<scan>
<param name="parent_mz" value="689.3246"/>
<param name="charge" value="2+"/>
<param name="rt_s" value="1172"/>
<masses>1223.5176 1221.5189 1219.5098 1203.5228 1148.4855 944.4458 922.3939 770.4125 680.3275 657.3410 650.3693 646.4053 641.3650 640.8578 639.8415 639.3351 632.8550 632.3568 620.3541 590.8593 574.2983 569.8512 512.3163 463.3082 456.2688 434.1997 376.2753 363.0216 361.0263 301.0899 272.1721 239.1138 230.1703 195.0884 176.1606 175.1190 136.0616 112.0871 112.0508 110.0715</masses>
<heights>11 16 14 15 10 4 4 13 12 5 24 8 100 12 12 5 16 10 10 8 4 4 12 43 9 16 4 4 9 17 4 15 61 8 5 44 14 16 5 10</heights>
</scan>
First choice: (+229.16)-PESNSAEGSDR
Certainty: high, 90%
PTMs: a TMT 6/10/11-plex tag on the N-terminus; Formula: C51[13C]4H89N16[15N]O24; Calculated monoisotopic mass: 1376.6371 Da; Precursor error: -1.8 ppm; Explained intensity: 31%; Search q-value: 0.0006
Peak labels: 175.1190 y1+ +R, 434.1997 y4+ +GSD, 922.3939 y9+, 456.2688 b2+ +(+229.16)-PE, 657.3410 b4+ +SN, 944.4458 b7+ +SAE, 1203.5228 b10+ +GSD, 639.3351 b4-H2O+, 680.3275 precursor-H2O++, 112.0871 imm(R-NH3), 230.1703 whole tag

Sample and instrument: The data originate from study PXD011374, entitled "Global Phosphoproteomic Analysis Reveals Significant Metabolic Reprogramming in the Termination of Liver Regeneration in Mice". The sample was sourced from Mus musculus. Sample conditions: material: liver; extract: phosphopeptides (IMAC enrichment). The digest was prepared with trypsin. The measurements used Q Exactive Plus as the mass spectrometer and HCD for fragmentation.